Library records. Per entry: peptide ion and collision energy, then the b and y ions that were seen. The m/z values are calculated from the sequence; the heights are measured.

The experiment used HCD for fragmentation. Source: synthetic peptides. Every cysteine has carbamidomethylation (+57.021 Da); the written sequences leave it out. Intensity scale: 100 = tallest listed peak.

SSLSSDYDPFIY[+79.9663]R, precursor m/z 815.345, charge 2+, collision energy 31
175.071  6.0 = b2,
175.119  8.0 = y1,
288.155  8.0 = b3,
375.187  6.0 = b4,
418.149  12.0 = y2,
531.233  5.0 = y3,
678.301  2.0 = y4,
775.354  100.0 = y5,
890.381  15.0 = y6,
1053.444  15.0 = y7,
1168.471  11.0 = y8,
1255.503  18.0 = y9,
1342.535  18.0 = y10

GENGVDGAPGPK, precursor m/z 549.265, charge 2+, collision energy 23
147.113  4.0 = y1,
187.071  15.0 = b2,
301.114  24.0 = b3,
301.187  2.0 = y3,
358.136  8.0 = b4,
398.240  29.0 = y4,
457.204  22.0 = b5,
520.754  6.0 = y11++,
526.298  28.0 = y6,
572.231  11.0 = b6,
641.325  100.0 = y7,
700.290  10.0 = b8,
740.394  20.0 = y8,
797.415  53.0 = y9

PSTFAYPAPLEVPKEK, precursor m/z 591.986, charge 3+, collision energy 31
147.113  4.0 = y1,
185.092  7.0 = b2,
276.155  7.0 = y2,
286.140  7.0 = b3,
404.250  3.0 = y3,
433.208  7.0 = b4,
470.279  82.0 = y8++,
501.303  93.0 = y4,
504.245  40.0 = b5,
505.798  1.0 = y9++,
554.324  12.0 = y10++,
600.372  25.0 = y5,
635.856  7.0 = y11++,
667.309  87.0 = b6,
729.414  39.0 = y6,
835.398  23.0 = b8,
842.498  28.0 = y7,
939.551  100.0 = y8,
1010.588  11.0 = y9,
1107.641  23.0 = y10

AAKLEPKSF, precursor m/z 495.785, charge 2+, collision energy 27
143.081  10.0 = b2,
166.086  15.0 = y1,
253.118  54.0 = y2,
271.176  12.0 = b3,
369.729  10.0 = b7++,
381.213  7.0 = y3,
384.261  31.0 = b4,
413.245  26.0 = b8++,
424.747  78.0 = y7++,
460.266  31.0 = y8++,
478.266  100.0 = y4,
513.303  66.0 = b5,
607.309  27.0 = y5,
610.356  7.0 = b6,
720.393  51.0 = y6,
738.451  32.0 = b7,
825.483  3.0 = b8,
848.488  19.0 = y7,
919.525  2.0 = y8

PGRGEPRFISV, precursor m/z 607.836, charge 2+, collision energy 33
118.086  3.6 = y1,
205.118  21.4 = y2,
368.204  1.8 = b4,
375.704  23.2 = b7++,
449.238  8.9 = b8++,
497.247  82.1 = b5,
505.780  10.7 = b9++,
549.296  23.2 = b10++,
594.299  3.6 = b6,
718.425  100.0 = y6,
904.489  3.6 = y8

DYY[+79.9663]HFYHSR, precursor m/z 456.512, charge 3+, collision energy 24
175.119  2.0 = y1,
200.109  5.0 = y3++,
262.151  8.0 = y2,
279.098  3.0 = b2,
281.640  5.0 = y4++,
355.174  7.0 = y5++,
399.210  15.0 = y3,
423.704  16.0 = y6++,
545.219  100.0 = y7++,
553.692  2.0 = b7++,
562.273  9.0 = y4,
626.750  13.0 = y8++,
659.186  3.0 = b4,
709.342  8.0 = y5,
806.255  3.0 = b5

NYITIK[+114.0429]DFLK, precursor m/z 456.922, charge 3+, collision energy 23
147.113  28.0 = y1,
260.197  10.0 = y2,
278.114  41.0 = b2,
382.719  26.0 = y5++,
391.198  21.0 = b3,
407.265  17.0 = y3,
439.261  29.0 = y6++,
489.785  80.0 = y7++,
492.245  9.0 = b4,
522.292  36.0 = y4,
546.327  100.0 = y8++,
611.827  6.0 = b9++,
627.858  36.0 = y9++,
764.430  40.0 = y5,
877.514  22.0 = y6,
978.562  18.0 = y7